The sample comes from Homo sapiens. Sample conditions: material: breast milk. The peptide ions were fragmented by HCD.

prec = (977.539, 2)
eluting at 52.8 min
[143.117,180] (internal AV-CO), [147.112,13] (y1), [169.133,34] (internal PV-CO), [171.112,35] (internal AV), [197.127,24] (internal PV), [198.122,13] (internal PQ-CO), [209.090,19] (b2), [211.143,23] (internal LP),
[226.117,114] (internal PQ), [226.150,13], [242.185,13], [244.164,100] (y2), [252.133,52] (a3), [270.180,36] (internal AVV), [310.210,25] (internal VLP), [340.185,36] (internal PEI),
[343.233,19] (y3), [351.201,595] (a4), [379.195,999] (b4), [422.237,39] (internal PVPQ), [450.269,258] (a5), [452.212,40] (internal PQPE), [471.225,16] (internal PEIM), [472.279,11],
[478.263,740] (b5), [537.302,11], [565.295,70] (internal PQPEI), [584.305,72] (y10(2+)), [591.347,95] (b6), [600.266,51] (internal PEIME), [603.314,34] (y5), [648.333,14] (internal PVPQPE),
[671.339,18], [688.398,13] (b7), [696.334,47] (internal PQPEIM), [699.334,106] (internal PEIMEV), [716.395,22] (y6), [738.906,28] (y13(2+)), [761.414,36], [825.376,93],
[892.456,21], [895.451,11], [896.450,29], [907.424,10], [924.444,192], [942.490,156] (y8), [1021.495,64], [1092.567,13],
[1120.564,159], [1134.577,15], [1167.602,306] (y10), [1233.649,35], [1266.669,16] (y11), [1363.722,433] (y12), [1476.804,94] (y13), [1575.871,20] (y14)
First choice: (pyro)-QPAVVLPVPQPEIMEVPK
ID confidence: 0.99
Other contenders: none
Elemental formula: C91H148N20O25S; Calculated monoisotopic mass: 1953.0645 Da; Bond coverage: 12 of 17; Organism: Homo sapiens; Order not fixed by the main ion series: Q1-P2, A3-V4, P9-Q10, P11-E12, M14-E15